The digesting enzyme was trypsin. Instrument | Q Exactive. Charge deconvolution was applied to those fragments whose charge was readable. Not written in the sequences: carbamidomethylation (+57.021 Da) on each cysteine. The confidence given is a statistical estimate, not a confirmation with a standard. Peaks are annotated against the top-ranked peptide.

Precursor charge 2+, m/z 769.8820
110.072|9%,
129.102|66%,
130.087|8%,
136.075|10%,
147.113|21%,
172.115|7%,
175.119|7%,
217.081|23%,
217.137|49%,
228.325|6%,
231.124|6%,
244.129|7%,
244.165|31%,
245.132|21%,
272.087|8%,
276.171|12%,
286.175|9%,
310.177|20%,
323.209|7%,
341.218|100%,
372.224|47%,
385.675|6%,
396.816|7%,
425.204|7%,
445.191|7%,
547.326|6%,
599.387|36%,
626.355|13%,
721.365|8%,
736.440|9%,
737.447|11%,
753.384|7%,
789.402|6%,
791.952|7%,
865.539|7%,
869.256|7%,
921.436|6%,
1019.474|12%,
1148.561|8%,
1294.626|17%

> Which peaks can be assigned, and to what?
ion	m/z
y1	147.113
y2	244.165
y3	341.218
y6	626.355
y7	789.402
y9	1019.474
y11	1294.626
b2	245.132
y1-H2O	129.102
y1-NH3	130.087
y3-H2O	323.209
a2	217.137
int KD	244.129
int FK	276.171
Imm-Y	136.075

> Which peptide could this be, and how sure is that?
MIFKDDYPSTPPK
ID confidence: 99%

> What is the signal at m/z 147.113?
Assignment for m/z 147.113: y1, i.e. the last residue (K), charge 1+.